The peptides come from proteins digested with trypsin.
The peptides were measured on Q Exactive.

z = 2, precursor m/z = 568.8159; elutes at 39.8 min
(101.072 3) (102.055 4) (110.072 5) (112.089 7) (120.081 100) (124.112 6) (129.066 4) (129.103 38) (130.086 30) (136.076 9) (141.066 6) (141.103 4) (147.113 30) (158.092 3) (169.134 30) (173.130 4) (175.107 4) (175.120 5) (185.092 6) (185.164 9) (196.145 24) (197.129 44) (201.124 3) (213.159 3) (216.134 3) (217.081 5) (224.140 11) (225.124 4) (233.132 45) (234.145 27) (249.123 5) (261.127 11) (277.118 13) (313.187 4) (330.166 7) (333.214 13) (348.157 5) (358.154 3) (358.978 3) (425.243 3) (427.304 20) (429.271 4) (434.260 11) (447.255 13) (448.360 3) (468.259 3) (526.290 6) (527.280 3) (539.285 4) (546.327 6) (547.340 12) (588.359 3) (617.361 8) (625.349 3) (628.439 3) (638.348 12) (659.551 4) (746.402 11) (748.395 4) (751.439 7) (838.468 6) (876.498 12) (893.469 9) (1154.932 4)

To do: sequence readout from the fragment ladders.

The precursor sits at m/z 568.8159 with charge 2+, so the neutral mass is 1135.617 Da.

The y series goes from the C-terminus, and its starting value is water plus a proton (19.018):
y1 147.113: +128.095 = K
y2 234.145: +87.032 = S
y3 333.214: +99.069 = V
y4 434.260: +101.046 = T
y5 547.340: +113.080 = L/I
y(n) 876.498: +329.158 = an unresolved gap
Whole peptide (MH+) minus the last y ion: 260.13 = a gap (could be L/I + M(+15.99), or P + Y, in either order)

b series from the N-terminal end, starting value H+ (1.007):
b2 261.127: +260.120 = a gap (could be L/I + M(+15.99), or P + Y, in either order)
b3 348.157: +87.030 = S

Given the precursor mass, the b ion at 348.157 and the y ion at 547.340 break bonds that are 242.13 apart: a gap (could be E + L/I, or K + N, in either order)

Result: [gap 260.120]S[gap 242.13]LTVSK, incomplete where a mass is shown. L = Leu or Ile.

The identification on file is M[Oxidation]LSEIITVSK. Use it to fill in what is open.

260.120 = M[Oxidation]L (calculated 260.119)
242.13 = EI (calculated 242.127)
Calculated mass 1135.616 Da; observed 1135.617 Da.

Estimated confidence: very strong
Marked peaks:
| m/z | ion |
|---|---|
| 102.06 | immonium E |
| 129.10 | y1-H2O |
| 130.09 | y1-NH3 |
| 147.11 | y1 |
| 197.13 | b2-CH4SO |
| 216.13 | y2-H2O |
| 233.13 | a2 |
| 234.15 | y2 |
| 261.13 | b2 |
| 330.17 | LSE internal |
| 333.21 | y3 |
| 348.16 | b3 |
| 434.26 | y4 |
| 526.29 | b5-CH4SO |
| 547.34 | y5 |
| 876.50 | y8 |
Probable second peptide in the scan: QLFEAVNSVK [z=2] - y4 447.26, y5 546.33, y6 617.36, y7 746.40, y8 893.47